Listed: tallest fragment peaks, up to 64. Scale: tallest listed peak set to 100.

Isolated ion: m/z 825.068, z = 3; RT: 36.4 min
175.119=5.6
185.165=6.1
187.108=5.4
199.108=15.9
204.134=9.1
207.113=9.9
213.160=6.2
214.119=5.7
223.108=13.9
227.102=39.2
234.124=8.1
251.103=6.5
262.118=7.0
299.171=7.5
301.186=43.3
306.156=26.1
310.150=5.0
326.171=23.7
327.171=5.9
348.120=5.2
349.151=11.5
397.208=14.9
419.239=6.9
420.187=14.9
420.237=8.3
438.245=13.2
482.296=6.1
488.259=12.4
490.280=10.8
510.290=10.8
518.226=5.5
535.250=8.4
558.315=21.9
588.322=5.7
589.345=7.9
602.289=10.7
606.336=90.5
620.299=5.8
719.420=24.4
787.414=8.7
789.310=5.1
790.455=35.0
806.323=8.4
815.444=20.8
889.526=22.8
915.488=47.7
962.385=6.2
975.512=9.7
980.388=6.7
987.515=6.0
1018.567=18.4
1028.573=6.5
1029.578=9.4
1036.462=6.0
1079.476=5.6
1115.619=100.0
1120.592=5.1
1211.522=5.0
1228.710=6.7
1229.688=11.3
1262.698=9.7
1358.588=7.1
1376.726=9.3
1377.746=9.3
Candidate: YSDNGTSVSSVNFPEVALPAHPGK (very strong)
PTMs: none
Bond coverage: 12 of 23
Assignments: 1115.619 -> y11+ | 606.336 -> y6+ | 301.186 -> y3+ | 227.102 -> int. PE | 790.455 -> y8+ | 306.156 -> int. PAH | 719.420 -> y7+ | 326.171 -> int. PEV | 889.526 -> y9+ | 558.315 -> y11++ | 1018.567 -> y10+ | 199.108 -> int. PE-CO | 397.208 -> int. PEVA | 223.108 -> a2+ | 438.245 -> y4+ | 510.290 -> int. PEVAL | 1262.698 -> y12+ | 1376.726 -> y13+ | 204.134 -> y2+ | 806.323 -> b8-H2O+ | 420.237 -> y4-H2O+ | 234.124 -> int. NF-CO | 1358.588 -> b13+ | 262.118 -> int. NF | 419.239 -> int. LPAH | 980.388 -> b10-H2O+ | 251.103 -> b2+ | 214.119 -> int. VN | 1079.476 -> b11-H2O+ | 187.108 -> y2-NH3+ | 348.120 -> b3-H2O+ | 1211.522 -> b12+

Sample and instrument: Digestion: trypsin. Data were collected on Q Exactive.